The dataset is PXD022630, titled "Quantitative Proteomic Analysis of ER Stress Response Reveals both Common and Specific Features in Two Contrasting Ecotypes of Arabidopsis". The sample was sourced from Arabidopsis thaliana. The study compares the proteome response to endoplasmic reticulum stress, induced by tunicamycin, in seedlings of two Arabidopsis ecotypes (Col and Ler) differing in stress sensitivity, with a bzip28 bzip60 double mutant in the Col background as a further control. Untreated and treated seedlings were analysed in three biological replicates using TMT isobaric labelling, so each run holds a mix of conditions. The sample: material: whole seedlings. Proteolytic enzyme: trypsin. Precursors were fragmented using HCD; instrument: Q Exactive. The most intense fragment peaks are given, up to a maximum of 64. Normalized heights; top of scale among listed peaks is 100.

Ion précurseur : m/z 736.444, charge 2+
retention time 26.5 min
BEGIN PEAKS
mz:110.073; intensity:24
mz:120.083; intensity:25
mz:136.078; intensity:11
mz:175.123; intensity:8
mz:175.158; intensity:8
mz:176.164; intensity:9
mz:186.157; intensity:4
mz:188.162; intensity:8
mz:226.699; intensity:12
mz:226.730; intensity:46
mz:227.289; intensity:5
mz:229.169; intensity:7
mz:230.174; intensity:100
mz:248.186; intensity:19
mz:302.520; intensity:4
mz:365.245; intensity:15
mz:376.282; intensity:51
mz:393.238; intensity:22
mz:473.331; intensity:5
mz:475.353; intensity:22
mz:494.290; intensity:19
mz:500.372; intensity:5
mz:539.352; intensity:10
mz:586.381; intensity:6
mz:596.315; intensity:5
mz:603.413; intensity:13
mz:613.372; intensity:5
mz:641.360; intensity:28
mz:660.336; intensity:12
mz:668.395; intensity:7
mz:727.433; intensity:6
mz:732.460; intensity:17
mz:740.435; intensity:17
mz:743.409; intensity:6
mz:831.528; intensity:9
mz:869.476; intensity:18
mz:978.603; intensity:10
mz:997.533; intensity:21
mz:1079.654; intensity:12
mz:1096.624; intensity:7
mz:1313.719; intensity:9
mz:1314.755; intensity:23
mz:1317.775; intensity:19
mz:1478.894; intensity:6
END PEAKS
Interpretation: (tmt)-YTFVEQVK(tmt)
Chance of being right: 0.99
Modified residues: a TMT 6/10/11-plex tag on the N-terminus and a TMT 6/10/11-plex tag on K8; Theoretical neutral mass: 1470.8488 Da; Measured neutral mass: 1470.873 Da
Identified fragments: intact tag = 230.174; y1+ = 376.282; b3+ = 641.360; immonium F = 120.083; y2+ = 475.353; b1+ = 393.238; b6+ = 997.533; b2+ = 494.290; b5+ = 869.476; y4+ = 732.460; b4+ = 740.435; a1+ = 365.245; y3+ = 603.413; y7+ = 1079.654; immonium Y = 136.078; y6+ = 978.603; y5+ = 831.528; y3-NH3+ = 586.381; prec-H2O++ = 727.433; a3+ = 613.372